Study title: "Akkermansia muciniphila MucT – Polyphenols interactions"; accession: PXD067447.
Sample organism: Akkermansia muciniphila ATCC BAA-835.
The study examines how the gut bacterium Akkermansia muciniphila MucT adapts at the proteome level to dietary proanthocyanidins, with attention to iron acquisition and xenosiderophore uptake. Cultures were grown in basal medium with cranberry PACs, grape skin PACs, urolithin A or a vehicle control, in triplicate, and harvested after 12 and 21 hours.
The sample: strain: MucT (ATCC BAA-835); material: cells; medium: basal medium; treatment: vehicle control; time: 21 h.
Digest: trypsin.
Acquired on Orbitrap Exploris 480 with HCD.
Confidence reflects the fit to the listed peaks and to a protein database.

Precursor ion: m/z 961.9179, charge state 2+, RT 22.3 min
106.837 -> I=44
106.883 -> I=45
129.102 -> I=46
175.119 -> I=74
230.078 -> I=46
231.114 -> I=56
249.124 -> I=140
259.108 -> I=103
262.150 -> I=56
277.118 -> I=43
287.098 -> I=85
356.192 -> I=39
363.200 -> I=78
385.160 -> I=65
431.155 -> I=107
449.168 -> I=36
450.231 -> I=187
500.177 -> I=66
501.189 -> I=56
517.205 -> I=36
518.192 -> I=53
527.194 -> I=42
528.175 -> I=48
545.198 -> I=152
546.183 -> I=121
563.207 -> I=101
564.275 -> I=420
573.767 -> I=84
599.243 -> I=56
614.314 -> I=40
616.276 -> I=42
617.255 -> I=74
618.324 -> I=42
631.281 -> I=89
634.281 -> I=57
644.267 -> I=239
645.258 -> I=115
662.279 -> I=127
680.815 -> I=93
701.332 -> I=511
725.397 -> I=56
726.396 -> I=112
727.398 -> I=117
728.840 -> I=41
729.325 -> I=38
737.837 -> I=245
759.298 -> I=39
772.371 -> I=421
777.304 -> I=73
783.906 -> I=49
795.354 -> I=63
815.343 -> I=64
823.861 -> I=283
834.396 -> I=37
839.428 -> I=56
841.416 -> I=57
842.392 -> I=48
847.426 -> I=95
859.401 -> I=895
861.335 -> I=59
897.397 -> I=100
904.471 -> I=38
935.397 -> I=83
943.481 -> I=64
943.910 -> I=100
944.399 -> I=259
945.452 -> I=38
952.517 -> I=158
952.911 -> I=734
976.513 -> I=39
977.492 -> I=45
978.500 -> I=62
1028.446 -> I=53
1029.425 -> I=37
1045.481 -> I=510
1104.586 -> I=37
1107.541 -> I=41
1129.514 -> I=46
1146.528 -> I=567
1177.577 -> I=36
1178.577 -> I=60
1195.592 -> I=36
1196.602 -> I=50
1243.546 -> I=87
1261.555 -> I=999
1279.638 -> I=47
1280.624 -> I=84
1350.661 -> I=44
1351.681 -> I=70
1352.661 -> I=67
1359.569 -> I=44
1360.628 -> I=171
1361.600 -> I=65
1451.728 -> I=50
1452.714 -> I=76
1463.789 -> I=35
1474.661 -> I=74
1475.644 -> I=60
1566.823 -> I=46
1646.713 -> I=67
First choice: EFGDNVDTWSAHNSTSR, probability 99%
Modified residues: none | Elemental formula: C80H115N25O31 | Intensity explained: 71% | Backbone bonds with an ion: 16 of 16 | From protein: Glycoside hydrolase family 2 sugar binding (Amuc_0539, B2UP07) | Measured neutral mass: 1921.821 Da | Order taken from the database: none
What each peak is: 175.119 is y1 | 230.078 is int(DN) | 249.124 is a2 | 259.108 is b2-H2O | 262.150 is y2 | 277.118 is b2 | 287.098 is int(GDN) | 363.200 is y3 | 431.155 is b4-H2O | 449.168 is b4 | 450.231 is y4 | 545.198 is b5-H2O | 546.183 is b5-NH3 | 563.207 is b5 | 564.275 is y5 | 573.767 is y10++ | 631.281 is y11++ | 634.281 is a6 | 644.267 is b6-H2O | 645.258 is b6-NH3 | 662.279 is b6 | 680.815 is y12++ | 701.332 is y6 | 729.325 is y13-NH3++ | 737.837 is y13++ | 759.298 is b7-H2O | 772.371 is y7 | 777.304 is b7 | 795.354 is y14++ | 815.343 is y15-NH3++ | 823.861 is y15++ | 859.401 is y8 | 897.397 is y16++ | 952.911 is p-H2O++ | 1028.446 is y9-NH3 | 1045.481 is y9 | 1146.528 is y10 | 1243.546 is y11-H2O | 1261.555 is y11 | 1359.569 is b12 | 1360.628 is y12 | 1474.661 is y13 | 1646.713 is y15